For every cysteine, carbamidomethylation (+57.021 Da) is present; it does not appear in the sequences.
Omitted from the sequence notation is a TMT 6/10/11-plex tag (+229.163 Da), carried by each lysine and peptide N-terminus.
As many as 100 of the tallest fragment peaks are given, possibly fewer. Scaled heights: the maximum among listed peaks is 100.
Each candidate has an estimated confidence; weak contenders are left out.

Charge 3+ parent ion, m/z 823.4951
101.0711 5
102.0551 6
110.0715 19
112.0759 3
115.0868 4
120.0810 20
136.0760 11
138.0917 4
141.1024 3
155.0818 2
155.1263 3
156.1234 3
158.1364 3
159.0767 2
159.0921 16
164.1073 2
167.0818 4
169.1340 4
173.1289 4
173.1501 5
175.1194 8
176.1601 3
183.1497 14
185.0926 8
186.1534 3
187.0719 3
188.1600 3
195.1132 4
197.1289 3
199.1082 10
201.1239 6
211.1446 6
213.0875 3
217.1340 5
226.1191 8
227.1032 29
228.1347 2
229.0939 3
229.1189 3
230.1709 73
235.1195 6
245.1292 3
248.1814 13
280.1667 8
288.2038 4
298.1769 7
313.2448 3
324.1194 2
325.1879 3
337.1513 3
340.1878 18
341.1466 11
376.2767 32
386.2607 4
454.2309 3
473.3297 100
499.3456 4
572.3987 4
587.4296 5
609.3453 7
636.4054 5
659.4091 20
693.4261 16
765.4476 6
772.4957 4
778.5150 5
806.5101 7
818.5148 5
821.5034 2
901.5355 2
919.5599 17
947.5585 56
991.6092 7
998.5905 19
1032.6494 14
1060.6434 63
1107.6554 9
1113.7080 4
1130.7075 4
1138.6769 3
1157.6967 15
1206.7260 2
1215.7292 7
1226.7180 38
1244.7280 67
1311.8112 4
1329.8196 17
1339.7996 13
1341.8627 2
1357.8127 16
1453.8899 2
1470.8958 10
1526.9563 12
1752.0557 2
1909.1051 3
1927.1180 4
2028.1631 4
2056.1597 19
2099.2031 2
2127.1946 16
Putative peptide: KSGSELPSILPEIWPK
P(correct): 0.99
Other contenders: none in contention
Modifications: only the fixed ones
Bond coverage: 13 of 15
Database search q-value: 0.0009
Observed mass: 2467.463 Da
Stretches of unproven order: S2-S4
Ion assignments:
102.0551: immonium E
159.0921: immonium W
167.0818: int(PS-H2O)
173.1289: int(SI-CO)
183.1497: int(LP-CO)
185.0926: int(PS)
199.1082: int(PE-CO)
201.1239: int(SI)
211.1446: int(LP)
227.1032: int(PE)
230.1709: whole tag
280.1667: int(LPS-H2O)
298.1769: int(LPS)
340.1878: int(ELP)
376.2767: y1
473.3297: y2
587.4296: b1
659.4091: y3
772.4957: y4
818.5148: b4
901.5355: y5
919.5599: a5
947.5585: b5
998.5905: y6
1032.6494: a6
1060.6434: b6
1157.6967: b7
1226.7180: b8-H2O
1244.7280: b8
1329.8196: a9
1339.7996: b9-H2O
1357.8127: b9
1470.8958: b10

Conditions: The origin of the sample is Homo sapiens. Experimental condition: strain: iPSC line with NKX2-1 GFP and SFTPC tdTomato reporters; material: iPSC-derived alveolar epithelial type 2 cells; genotype: doxycycline-inducible KRAS G12D in AAVS1; extract: whole proteome; tmt mix: doxycycline vs vehicle. The proteins had been digested by trypsin. MS/MS acquired on Q Exactive HF-X. Note that fragments of known charge are reported as if singly charged.